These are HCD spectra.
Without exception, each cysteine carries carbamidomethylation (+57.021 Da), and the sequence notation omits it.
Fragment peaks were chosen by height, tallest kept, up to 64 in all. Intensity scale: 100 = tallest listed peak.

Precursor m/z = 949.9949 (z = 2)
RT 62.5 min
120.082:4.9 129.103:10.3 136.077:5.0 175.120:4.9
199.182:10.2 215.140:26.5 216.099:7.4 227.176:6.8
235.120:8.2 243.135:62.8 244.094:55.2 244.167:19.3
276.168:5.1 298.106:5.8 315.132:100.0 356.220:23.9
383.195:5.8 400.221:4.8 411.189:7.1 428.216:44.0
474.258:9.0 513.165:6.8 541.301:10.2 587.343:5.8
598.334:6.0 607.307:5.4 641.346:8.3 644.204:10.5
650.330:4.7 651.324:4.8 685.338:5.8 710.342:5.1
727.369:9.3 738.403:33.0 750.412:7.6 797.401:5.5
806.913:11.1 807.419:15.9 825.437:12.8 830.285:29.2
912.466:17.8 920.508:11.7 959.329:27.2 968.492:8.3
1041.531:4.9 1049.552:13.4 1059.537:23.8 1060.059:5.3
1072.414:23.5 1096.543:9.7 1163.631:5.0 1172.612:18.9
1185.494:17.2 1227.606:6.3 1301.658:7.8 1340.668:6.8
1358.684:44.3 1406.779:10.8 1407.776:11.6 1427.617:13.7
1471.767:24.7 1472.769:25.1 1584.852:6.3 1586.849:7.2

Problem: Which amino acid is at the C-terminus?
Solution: That is leucine or isoleucine (L/I).

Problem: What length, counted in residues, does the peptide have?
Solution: It has 17 residues.

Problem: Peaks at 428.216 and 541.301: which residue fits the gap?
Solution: The interval measures 113.085 and matches leucine or isoleucine (L/I), residue mass 113.084.

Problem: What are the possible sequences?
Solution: NEALLGELFSSPHLQML - 0.99

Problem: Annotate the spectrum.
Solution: [(120.082, "F immonium"), (199.182, "int. LL-CO"), (215.140, "int. EL-CO"), (216.099, "a2"), (227.176, "int. LL"), (235.120, "int. PH"), (243.135, "int. EL"), (244.094, "b2"), (298.106, "b3-NH3"), (315.132, "b3"), (400.221, "a4"), (411.189, "b4-NH3"), (428.216, "b4"), (541.301, "b5"), (607.307, "int. PHLQM"), (641.346, "y5"), (710.342, "b7-NH3"), (727.369, "b7"), (738.403, "y6"), (807.419, "y7-H2O"), (825.437, "y7"), (912.466, "y8"), (1041.531, "y9-H2O"), (1059.537, "y9"), (1172.612, "y10"), (1301.658, "y11"), (1340.668, "y12-H2O"), (1358.684, "y12"), (1471.767, "y13"), (1472.769, "y13+i"), (1584.852, "y14")]